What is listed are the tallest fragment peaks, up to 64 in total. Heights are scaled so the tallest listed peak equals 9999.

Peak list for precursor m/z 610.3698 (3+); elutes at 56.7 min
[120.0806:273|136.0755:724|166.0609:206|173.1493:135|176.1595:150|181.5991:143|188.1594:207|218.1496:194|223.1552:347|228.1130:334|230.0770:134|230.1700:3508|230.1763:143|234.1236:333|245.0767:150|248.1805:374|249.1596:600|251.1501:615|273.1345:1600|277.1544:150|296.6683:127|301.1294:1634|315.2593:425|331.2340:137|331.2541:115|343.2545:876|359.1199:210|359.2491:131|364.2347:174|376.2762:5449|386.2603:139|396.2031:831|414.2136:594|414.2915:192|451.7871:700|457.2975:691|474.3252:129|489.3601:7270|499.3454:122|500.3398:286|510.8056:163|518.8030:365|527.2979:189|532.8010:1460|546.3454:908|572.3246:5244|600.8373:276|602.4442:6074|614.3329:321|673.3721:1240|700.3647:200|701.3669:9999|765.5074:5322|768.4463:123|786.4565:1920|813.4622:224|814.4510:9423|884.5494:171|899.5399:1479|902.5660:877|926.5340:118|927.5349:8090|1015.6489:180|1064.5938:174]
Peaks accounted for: {"y1 +K[+229.1629]": 376.2762, "y2 +L": 489.3601, "y3 +I": 602.4442, "y4 +Y": 765.5074, "y5 +H": 902.5660, "y5^2": 451.7871, "y6 +L": 1015.6489, "b1 +[+229.1629]-L": 343.2545, "b2 +N": 457.2975, "b3 +D": 572.3246, "b4 +E": 701.3669, "b5 +L": 814.4510, "b6 +L": 927.5349, "b7 +H": 1064.5938, "b7^2": 532.8010, "b8^2 +Y": 614.3329, "y1-NH3": 359.2491, "a1": 315.2593, "a4": 673.3721, "a5": 786.4565, "a6": 899.5399, "internal LH-CO": 223.1552, "internal ND": 230.0770, "internal DE": 245.0767, "internal YI-CO": 249.1596, "internal LH": 251.1501, "internal HY-CO": 273.1345, "internal YI": 277.1544, "internal HY": 301.1294, "internal NDE": 359.1199, "internal LLH": 364.2347, "internal LHY": 414.2136, "internal LLHY": 527.2979, "immonium Y": 136.0755, "tag ion": 230.1700}
Top hit: [+229.1629]-LNDELLHYILK[+229.1629]
Chance of being right: 0.99
Next best: none
Modifications: a TMT 6/10/11-plex tag on the N-terminus and a TMT 6/10/11-plex tag on K11; Explained intensity: 92%; Bond coverage: 10 of 10; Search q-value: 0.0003; Neutral mass: 1828.088 Da

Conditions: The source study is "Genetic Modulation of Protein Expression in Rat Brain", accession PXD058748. Species sampled: Rattus norvegicus. Conditions of this sample: material: whole brain. The sample was digested using trypsin. The instrument was Orbitrap Fusion, and the fragmentation method was HCD.